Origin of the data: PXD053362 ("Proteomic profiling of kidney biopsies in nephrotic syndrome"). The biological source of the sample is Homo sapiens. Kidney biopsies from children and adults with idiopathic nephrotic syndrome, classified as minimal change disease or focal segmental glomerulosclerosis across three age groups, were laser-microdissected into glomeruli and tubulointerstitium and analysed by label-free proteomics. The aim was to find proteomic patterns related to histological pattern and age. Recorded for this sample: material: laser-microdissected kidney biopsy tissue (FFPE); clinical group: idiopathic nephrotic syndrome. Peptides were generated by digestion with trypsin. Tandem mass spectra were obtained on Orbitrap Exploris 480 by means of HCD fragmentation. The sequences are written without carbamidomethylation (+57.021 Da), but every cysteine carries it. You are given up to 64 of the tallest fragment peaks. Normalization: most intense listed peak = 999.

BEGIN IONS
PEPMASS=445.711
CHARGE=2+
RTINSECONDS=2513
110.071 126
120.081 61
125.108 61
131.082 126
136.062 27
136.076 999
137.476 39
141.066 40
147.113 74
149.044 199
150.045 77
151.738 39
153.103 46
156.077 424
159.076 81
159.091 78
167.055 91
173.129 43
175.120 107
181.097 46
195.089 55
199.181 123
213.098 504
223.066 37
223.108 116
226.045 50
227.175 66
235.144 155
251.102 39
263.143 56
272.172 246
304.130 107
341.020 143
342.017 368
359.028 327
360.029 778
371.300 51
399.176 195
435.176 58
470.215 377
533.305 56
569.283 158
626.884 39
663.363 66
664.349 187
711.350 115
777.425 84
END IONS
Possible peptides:
1. ASYVAWGH [confident, 99%]
Modifications: none
Chemical formula: C42H55N11O11
Monoisotopic mass: 889.4083 Da
Cleavages seen: 6 of 7
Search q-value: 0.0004
Source protein: Omega-amidase NIT2 (NIT2, Q9NQR4)
Taxon: Homo sapiens
Precursor neutral mass: 889.407 Da
Order not fixed by the main ion series: A1-S2
Peak annotations: Imm-H = 110.071; a_2 = 131.082; Imm-Y = 136.076; b_2-18 = 141.066; y_1 = 156.077; b_2 = 159.076; Imm-W = 159.091; y_2-18 = 195.089; y_2 = 213.098; internal SY-28 = 223.108; internal SY = 251.102; b_3-18 = 304.130; y_3 = 399.176; y_4 = 470.215; y_5 = 569.283